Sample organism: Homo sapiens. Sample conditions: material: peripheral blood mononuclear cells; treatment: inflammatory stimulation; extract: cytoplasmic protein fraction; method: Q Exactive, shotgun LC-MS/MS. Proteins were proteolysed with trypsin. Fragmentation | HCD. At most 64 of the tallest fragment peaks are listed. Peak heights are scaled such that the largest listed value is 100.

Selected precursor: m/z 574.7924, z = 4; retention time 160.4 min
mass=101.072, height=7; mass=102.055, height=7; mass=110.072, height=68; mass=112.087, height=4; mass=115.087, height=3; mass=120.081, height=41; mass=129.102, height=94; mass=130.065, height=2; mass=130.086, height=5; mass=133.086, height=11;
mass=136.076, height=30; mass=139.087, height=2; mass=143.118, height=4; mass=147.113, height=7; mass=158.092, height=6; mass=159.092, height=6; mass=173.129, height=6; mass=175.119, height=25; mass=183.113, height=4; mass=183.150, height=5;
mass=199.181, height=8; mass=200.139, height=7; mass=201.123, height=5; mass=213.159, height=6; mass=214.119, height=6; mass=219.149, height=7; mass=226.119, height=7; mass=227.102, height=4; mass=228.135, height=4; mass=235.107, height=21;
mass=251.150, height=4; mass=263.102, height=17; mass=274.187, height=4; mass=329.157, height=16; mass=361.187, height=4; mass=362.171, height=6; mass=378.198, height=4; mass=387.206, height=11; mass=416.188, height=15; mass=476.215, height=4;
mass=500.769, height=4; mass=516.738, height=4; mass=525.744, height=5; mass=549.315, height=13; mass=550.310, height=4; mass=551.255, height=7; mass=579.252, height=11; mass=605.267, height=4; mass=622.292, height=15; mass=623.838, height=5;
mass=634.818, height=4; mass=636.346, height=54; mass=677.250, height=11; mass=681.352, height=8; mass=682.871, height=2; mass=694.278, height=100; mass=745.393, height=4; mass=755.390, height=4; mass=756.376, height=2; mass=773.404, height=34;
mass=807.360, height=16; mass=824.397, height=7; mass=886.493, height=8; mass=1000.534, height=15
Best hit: RGDSYDLKDFVNLHSFQVR (prob. 0.99)
Molecular formula: C102H154N30O31
Calculated mass: 2295.1396 Da
Precursor error: +0.4 ppm
Matched intensity: 73%
Backbone bonds with an ion: 15 of 18
Stretches of unproven order: R1-D3, F16-Q17
Peak identities:
mass=101.072, height=7 [immonium Q]; mass=102.055, height=7 [?]; mass=110.072, height=68 [immonium H]; mass=112.087, height=4 [immonium R-NH3]; mass=115.087, height=3 [?]; mass=120.081, height=41 [immonium F]; mass=129.102, height=94 [?]; mass=130.065, height=2 [?]; mass=130.086, height=5 [?]; mass=133.086, height=11 [?];
mass=136.076, height=30 [immonium Y]; mass=139.087, height=2 [?]; mass=143.118, height=4 [?]; mass=147.113, height=7 [?]; mass=158.092, height=6 [y1-NH3]; mass=159.092, height=6 [?]; mass=173.129, height=6 [?]; mass=175.119, height=25 [y1]; mass=183.113, height=4 [?]; mass=183.150, height=5 [?];
mass=199.181, height=8 [?]; mass=200.139, height=7 [int(NL-CO)]; mass=201.123, height=5 [?]; mass=213.159, height=6 [?]; mass=214.119, height=6 [int(VN)]; mass=219.149, height=7 [?]; mass=226.119, height=7 [?]; mass=227.102, height=4 [?]; mass=228.135, height=4 [int(NL)]; mass=235.107, height=21 [int(SF)];
mass=251.150, height=4 [int(LH)]; mass=263.102, height=17 [int(DF)]; mass=274.187, height=4 [y2]; mass=329.157, height=16 [b3]; mass=361.187, height=4 [int(FVN)]; mass=362.171, height=6 [int(DFV)]; mass=378.198, height=4 [y6-H2O²⁺]; mass=387.206, height=11 [y6²⁺]; mass=416.188, height=15 [b4]; mass=476.215, height=4 [int(DFVN)];
mass=500.769, height=4 [y8²⁺]; mass=516.738, height=4 [b9-H2O²⁺]; mass=525.744, height=5 [b9²⁺]; mass=549.315, height=13 [y4]; mass=550.310, height=4 [y9²⁺]; mass=551.255, height=7 [a5]; mass=579.252, height=11 [b5]; mass=605.267, height=4 [?]; mass=622.292, height=15 [?]; mass=623.838, height=5 [y10²⁺];
mass=634.818, height=4 [?]; mass=636.346, height=54 [y5]; mass=677.250, height=11 [b6-NH3]; mass=681.352, height=8 [y11²⁺]; mass=682.871, height=2 [?]; mass=694.278, height=100 [b6]; mass=745.393, height=4 [y12²⁺]; mass=755.390, height=4 [y6-H2O]; mass=756.376, height=2 [y6-NH3]; mass=773.404, height=34 [y6];
mass=807.360, height=16 [b7]; mass=824.397, height=7 [?]; mass=886.493, height=8 [y7]; mass=1000.534, height=15 [y8]